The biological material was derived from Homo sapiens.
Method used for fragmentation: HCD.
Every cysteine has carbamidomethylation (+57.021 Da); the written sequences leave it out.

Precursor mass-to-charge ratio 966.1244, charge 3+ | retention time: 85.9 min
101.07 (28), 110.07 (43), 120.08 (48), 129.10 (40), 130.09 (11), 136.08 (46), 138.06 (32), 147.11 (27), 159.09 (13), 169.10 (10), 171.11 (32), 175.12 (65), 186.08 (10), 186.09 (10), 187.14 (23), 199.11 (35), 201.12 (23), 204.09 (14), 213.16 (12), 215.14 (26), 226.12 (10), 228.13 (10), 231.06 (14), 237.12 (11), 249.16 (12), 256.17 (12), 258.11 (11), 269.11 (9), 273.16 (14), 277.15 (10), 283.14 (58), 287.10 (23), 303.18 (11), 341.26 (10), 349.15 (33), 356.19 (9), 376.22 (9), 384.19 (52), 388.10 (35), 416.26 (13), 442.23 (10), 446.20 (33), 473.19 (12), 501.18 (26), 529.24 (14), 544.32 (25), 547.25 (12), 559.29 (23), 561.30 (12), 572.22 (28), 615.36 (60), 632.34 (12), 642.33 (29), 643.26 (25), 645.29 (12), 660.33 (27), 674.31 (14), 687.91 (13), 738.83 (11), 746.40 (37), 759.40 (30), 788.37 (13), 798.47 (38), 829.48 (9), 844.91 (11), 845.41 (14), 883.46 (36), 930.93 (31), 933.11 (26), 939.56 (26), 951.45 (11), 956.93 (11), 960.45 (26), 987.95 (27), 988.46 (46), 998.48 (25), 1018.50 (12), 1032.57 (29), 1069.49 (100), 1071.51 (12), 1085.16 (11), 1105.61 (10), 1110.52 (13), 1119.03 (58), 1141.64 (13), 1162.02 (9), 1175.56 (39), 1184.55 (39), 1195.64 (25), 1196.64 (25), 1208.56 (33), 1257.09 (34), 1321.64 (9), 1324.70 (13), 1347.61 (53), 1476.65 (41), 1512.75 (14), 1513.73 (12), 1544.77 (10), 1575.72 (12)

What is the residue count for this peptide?
Residue count: 25.

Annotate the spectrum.
y1 175.12
y2 303.18
y3 416.26
y4 544.32
y5 615.36
y6 746.40
y7 883.46
y7^2 442.23
y8 998.48
y10 1184.55
y11 1347.61
y11^2 674.31
y12 1476.65
y12^2 738.83
y13 1575.72
y13^2 788.37
y14^2 844.91
y16^2 930.93
y17^2 987.95
y18^2 1069.49
y19^2 1119.03
y20^2 1175.56
y21^2 1257.09
b2 199.11
b4 384.19
b5 547.25
b6 660.33
b7 759.40
b11 1208.56
b12 1321.64
y19-NH3^2 1110.52
b5-H2O 529.24
b6-H2O 642.33
b9-H2O 1018.50
a2 171.11
a3 228.13
a4 356.19
a6 632.34
parent-NH3^3 960.45
int. GQ 186.09
int. LV 213.16
int. YL-CO 249.16
int. HM 269.11
int. YL 277.15
int. PGQ 283.14
int. NGD 287.10
int. GQY 349.15
int. YLV 376.22
int. PGQY 446.20
int. PGQYL 559.29
imm(Q) 101.07
imm(H) 110.07
imm(Y) 136.08
y14^2 M+1 845.41
y17^2 M+1 988.46

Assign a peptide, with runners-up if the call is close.
TPGQYLVYNGDLVEYDADHMAQLQR
Confidence: confident, 99%
Next best: nothing close

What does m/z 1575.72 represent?
Peak m/z 1575.72 -> y13: the last 13 residues (VEYDADHMAQLQR), charge 1+.

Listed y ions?
y1, y2, y3, y4, y5, y6, y7, y8, y10, y11, y12, y13, y14, y16, y17, y18, y19, y20 and y21.